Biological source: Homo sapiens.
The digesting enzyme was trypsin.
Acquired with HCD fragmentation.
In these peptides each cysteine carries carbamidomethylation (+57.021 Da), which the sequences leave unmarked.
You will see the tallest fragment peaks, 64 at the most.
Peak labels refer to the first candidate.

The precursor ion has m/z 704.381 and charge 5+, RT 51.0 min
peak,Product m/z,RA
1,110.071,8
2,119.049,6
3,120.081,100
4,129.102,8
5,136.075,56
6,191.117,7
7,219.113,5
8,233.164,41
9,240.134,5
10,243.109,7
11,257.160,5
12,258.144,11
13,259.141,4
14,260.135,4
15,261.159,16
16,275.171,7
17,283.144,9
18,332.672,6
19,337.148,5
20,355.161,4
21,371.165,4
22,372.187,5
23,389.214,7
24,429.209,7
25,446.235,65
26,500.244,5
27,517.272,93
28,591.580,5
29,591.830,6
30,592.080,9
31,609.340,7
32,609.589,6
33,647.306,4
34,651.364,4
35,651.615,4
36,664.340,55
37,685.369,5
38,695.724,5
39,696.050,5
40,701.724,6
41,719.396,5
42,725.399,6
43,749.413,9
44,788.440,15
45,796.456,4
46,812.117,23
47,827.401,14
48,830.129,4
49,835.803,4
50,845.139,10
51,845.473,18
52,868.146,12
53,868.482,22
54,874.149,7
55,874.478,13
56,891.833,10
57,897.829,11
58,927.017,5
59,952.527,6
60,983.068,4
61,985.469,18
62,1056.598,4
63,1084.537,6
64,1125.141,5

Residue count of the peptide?
Number of residues: 30.

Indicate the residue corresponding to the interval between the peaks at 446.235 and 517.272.
The separation is 71.037, consistent with alanine (A) at residue mass 71.037.

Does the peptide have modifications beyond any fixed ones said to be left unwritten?
No, nothing to report.

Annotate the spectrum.
275.171 → y2 +QK
389.214 → y3 +N
446.235 → y4 +G
517.272 → y5 +A
259.141 → y5^2+
664.340 → y6 +F
332.672 → y6^2+
827.401 → y7 +Y
985.469 → y9 +SA
1084.537 → y10 +V
261.159 → b2 +FL
685.369 → b11^2+
749.413 → b12^2+ +K
983.068 → b16^2+
1056.598 → b17^2+ +F
1125.141 → b18^2+ +H
788.440 → b19^3+ +N
812.117 → b20^3+ +A
845.139 → b21^3+ +V
874.149 → b22^3+ +S
897.829 → b23^3+ +A
129.102 → y1-H2O
257.160 → y2-H2O
258.144 → y2-NH3
429.209 → y4-NH3
500.244 → y5-NH3
647.306 → y6-NH3
372.187 → b3-H2O
233.164 → a2
191.117 → int FA-CO
219.113 → int FA
243.109 → int NQ
371.165 → int AGNQ
110.071 → Imm-H
120.081 → Imm-F
136.075 → Imm-Y
845.473 → b21^3+ 13C
874.478 → b22^3+ 13C

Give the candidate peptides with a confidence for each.
FLEENKIKVMHKQLLLFHNAVSAYFAGNQK
Probability correct: 0.99

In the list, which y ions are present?
y2, y3, y4, y5, y6, y7, y9 and y10.

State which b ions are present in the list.
b2, b11, b12, b16, b17, b18, b19, b20, b21, b22 and b23.

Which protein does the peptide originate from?
Arfaptin-2 (ARFIP2, P53365), residues 285 to 314.

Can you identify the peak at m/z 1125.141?
The peak at m/z 1125.141 is b18^2+: the first 18 residues (FLEENKIKVMHKQLLLFH), charge 2+.